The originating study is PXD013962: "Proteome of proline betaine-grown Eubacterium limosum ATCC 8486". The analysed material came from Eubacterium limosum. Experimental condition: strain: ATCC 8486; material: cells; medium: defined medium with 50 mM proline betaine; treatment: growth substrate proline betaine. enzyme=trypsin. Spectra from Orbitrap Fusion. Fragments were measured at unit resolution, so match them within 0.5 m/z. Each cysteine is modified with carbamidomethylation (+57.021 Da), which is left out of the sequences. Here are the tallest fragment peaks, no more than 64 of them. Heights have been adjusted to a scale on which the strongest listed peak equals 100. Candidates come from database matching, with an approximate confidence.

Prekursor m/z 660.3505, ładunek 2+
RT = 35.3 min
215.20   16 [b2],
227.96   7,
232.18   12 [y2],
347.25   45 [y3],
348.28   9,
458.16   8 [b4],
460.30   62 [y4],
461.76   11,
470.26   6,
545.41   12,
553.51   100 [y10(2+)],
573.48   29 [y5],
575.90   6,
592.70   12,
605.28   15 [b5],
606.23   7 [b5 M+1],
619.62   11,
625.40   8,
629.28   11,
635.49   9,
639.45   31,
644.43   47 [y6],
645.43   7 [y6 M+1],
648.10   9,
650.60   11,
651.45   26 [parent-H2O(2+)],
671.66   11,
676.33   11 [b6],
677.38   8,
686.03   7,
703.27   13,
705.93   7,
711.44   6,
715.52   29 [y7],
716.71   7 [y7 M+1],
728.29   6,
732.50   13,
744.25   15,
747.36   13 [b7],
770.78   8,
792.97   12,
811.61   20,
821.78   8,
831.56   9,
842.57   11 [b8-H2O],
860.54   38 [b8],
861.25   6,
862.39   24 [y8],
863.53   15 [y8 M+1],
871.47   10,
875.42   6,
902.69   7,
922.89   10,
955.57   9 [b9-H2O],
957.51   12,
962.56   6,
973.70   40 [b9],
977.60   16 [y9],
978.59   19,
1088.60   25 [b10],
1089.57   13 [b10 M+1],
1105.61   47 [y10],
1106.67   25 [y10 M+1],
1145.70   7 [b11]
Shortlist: {"TIQDFAALLDGR": "99%"}
PTMs: none; Chemical formula: C58H94N16O19; Precursor mass error: -1.3 ppm; Backbone bonds with an ion: 10 of 11